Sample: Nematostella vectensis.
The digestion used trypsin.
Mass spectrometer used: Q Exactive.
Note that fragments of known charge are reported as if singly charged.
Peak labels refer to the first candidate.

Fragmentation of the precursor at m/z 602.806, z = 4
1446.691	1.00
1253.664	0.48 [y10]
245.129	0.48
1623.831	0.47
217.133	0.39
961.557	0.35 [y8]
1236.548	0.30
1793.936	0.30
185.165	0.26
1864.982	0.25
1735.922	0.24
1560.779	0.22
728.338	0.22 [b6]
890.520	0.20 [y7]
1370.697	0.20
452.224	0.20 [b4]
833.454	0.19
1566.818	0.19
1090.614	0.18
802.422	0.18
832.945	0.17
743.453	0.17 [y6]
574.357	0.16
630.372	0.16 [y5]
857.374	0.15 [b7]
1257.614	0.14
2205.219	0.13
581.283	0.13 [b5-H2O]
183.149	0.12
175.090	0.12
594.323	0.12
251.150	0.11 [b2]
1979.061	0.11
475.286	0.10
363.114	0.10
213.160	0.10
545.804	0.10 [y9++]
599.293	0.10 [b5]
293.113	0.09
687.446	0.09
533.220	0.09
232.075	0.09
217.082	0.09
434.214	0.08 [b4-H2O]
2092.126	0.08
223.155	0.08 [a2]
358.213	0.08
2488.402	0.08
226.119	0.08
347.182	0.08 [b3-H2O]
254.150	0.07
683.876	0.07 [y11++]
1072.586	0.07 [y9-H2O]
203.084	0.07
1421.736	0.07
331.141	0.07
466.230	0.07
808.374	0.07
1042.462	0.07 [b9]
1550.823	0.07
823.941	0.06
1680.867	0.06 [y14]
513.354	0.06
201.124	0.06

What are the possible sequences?
HINSFEEANLYEAFLNNVRK
Estimated probability: 99%

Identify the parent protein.
RNA helicase (NEMVEDRAFT_v1g782, A7T8H9), residues 220 to 239.

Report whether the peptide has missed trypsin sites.
Yes, 1; the enzyme did not cut after R19.

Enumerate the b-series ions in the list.
b2, b4, b5, b6, b7 and b9.